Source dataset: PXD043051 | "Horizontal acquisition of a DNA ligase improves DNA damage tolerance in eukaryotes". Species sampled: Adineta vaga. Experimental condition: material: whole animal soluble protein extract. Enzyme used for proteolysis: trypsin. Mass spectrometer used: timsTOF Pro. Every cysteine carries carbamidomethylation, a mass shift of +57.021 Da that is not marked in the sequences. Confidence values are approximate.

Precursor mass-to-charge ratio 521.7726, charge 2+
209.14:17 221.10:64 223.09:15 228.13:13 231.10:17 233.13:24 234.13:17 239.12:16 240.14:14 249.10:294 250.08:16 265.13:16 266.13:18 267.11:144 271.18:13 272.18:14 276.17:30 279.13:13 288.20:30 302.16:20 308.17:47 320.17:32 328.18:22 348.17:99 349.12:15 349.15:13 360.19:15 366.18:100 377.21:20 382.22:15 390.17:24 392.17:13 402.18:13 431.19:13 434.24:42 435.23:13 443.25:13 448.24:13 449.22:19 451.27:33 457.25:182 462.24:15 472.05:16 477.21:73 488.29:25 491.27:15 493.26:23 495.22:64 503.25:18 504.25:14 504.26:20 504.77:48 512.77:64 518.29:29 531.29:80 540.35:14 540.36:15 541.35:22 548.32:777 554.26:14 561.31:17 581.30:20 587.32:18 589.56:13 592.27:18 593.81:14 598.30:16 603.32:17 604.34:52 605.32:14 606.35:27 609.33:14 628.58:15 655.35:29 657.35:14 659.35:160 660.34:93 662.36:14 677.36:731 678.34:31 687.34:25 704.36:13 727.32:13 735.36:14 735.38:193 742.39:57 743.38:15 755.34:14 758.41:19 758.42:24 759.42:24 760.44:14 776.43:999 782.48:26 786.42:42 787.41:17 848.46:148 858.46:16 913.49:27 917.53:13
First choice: EHVEPYIR, likely; else EHVEPYLR, unlikely
These differ only by I and L, which have the same mass.
Neutral mass: 1041.531 Da
Matched peaks (top candidate): 288.20 (y(2)), 451.27 (y(3)), 548.32 (y(4)), 677.36 (y(5)), 776.43 (y(6)), 913.49 (y(7)), 457.25 (y(7)²⁺), 267.11 (b(2)), 366.18 (b(3)), 495.22 (b(4)), 592.27 (b(5)), 755.34 (b(6)), 271.18 (y(2)-NH3), 434.24 (y(3)-NH3), 531.29 (y(4)-NH3), 659.35 (y(5)-H2O), 660.34 (y(5)-NH3), 758.42 (y(6)-H2O), 448.24 (y(7)-H2O²⁺), 249.10 (b(2)-H2O), 348.17 (b(3)-H2O), 477.21 (b(4)-H2O), 239.12 (a(2)), 512.77 (precursor-H2O²⁺), 390.17 (int. EPY), 503.25 (int. EPYI)